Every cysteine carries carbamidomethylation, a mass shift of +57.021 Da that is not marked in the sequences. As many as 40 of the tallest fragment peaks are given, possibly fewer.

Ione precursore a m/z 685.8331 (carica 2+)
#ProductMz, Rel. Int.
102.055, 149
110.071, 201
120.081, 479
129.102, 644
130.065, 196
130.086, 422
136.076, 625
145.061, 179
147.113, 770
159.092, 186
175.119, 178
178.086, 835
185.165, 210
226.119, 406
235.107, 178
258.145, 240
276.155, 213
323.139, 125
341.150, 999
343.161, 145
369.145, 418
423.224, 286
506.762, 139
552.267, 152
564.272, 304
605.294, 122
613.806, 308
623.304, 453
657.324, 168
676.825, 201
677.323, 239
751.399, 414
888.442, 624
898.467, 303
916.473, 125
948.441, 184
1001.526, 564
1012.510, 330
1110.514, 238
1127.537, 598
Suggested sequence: GSVDNFKAEFEK [99%]
Theoretical neutral mass: 1369.6514 Da
Neutral mass: 1369.652 Da
Peptide ends: one end was not made by the enzyme
Residues the ladder does not order: none
Peak assignments:
- y1, 147.113
- y2, 276.155
- y3, 423.224
- y4, 552.267
- y5, 623.304
- y6, 751.399
- y7, 898.467
- y8, 1012.510
- y8 2+, 506.762
- y9, 1127.537
- y9 2+, 564.272
- y10 2+, 613.806
- y11 2+, 657.324
- b2, 145.061
- b9, 948.441
- y1-H2O, 129.102
- y1-NH3, 130.086
- y2-H2O, 258.145
- y5-H2O, 605.294
- y9-NH3, 1110.514
- b3-H2O, 226.119
- b4-H2O, 341.150
- p-H2O 2+, 676.825
- p-NH3 2+, 677.323
- immonium E, 102.055
- immonium F, 120.081

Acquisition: Proteolysis: trypsin. Mass spectrometer: Orbitrap Exploris 480. Fragmentation method: HCD.